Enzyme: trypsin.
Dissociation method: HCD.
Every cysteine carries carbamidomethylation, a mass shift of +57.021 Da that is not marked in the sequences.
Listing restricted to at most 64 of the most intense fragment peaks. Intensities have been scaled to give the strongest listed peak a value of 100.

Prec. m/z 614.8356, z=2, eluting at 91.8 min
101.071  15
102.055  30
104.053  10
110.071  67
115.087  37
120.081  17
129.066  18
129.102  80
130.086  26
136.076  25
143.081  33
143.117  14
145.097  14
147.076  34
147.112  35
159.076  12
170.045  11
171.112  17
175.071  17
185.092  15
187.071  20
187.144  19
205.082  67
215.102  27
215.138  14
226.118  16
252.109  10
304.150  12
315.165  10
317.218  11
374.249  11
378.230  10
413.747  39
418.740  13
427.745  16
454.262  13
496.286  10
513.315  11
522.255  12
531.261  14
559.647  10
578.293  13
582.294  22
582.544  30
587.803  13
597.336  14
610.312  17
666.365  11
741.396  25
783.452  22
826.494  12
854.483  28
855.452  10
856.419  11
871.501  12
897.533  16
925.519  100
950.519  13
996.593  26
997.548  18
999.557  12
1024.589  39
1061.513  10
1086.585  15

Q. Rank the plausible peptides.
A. AASGALRNLAVDA - 99%

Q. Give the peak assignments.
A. 205.082 y2; 304.150 y3; 871.501 y8; 999.557 y10; 1086.585 y11; 143.081 b2; 741.396 b8; 854.483 b9; 427.745 b9 2+; 925.519 b10; 1024.589 b11; 187.071 y2-H2O; 418.740 b9-H2O 2+; 454.262 b10-H2O 2+; 115.087 a2; 996.593 a11

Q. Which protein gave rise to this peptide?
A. Catenin delta-1 (CTNND1, O60716), residues 729 to 741.